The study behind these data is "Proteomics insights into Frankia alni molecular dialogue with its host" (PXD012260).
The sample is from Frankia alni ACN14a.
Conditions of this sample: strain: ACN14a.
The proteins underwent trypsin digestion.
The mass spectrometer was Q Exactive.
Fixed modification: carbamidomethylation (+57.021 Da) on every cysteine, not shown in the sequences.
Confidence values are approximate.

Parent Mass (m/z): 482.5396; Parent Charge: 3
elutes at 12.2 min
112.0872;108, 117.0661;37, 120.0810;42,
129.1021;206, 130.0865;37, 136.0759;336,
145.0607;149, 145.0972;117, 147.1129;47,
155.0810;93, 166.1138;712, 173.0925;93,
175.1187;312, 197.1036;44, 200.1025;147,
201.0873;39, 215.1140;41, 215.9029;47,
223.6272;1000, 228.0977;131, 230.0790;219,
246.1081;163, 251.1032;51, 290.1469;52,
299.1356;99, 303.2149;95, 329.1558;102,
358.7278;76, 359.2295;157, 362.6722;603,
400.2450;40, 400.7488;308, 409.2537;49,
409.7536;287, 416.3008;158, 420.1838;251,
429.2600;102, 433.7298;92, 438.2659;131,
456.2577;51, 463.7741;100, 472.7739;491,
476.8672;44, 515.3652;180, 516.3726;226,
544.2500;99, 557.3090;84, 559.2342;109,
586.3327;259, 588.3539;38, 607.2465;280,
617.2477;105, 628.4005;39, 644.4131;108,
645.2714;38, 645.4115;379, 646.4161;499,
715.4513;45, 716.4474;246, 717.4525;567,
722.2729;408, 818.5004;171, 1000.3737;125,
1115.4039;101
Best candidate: GRDYDDYDDRR, 99%
Mods: none
Cleavages seen: 6 of 10
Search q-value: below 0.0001
Species: Frankia alni
Measured neutral mass: 1444.597 Da
Stretches of unproven order: G1-D3, Y4-D5, Y7-D8
Marked peaks:
223.63  y3²⁺
166.11  y2²⁺
362.67  y5²⁺
722.27  b6
136.08  imm(Y)
175.12  y1
607.25  b5
420.18  y6²⁺
1000.37  b8
559.23  y8²⁺
112.09  imm(R-NH3)
329.16  b3
544.25  y4-NH3
197.10  b2-NH3
476.87  p-NH3³⁺
215.11  y3-NH3²⁺